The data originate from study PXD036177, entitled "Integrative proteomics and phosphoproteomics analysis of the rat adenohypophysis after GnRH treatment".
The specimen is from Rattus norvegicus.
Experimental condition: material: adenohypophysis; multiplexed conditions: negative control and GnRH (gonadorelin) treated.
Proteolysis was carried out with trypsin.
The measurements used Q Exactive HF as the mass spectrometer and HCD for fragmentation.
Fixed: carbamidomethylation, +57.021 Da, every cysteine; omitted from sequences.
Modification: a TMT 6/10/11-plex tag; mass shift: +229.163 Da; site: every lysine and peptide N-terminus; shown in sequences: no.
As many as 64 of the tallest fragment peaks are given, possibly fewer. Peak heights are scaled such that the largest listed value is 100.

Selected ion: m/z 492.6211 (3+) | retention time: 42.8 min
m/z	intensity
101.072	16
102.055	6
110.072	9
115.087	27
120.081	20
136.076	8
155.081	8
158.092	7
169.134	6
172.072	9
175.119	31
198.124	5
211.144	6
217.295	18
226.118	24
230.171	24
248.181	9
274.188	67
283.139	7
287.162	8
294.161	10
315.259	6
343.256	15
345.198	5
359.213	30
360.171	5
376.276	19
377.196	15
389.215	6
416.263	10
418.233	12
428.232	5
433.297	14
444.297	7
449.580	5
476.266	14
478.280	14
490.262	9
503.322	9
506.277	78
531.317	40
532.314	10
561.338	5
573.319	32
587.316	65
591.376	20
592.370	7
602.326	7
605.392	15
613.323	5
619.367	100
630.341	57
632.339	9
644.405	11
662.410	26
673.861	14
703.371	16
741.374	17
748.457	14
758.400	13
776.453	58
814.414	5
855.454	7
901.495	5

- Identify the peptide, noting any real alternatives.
  1. IYVGNLPTDVR, probability 99%

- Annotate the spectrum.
  136.076 immonium Y, 158.092 y1-NH3, 175.119 y1, 230.171 tag ion, 274.188 y2, 294.161 y5²⁺, 315.259 a1, 343.256 b1, 389.215 y3, 490.262 y4, 587.316 y5, 605.392 b3, 644.405 b4-H2O, 662.410 b4, 748.457 a5, 776.453 b5
Looks chimeric with: EFLPQGPVAMR/3 at m/z 491.94, with 377.196 y3, 476.266 y4, 573.319 y5, 619.367 b3, 630.341 y6, 758.400 y7, 855.454 y8, 901.495 b6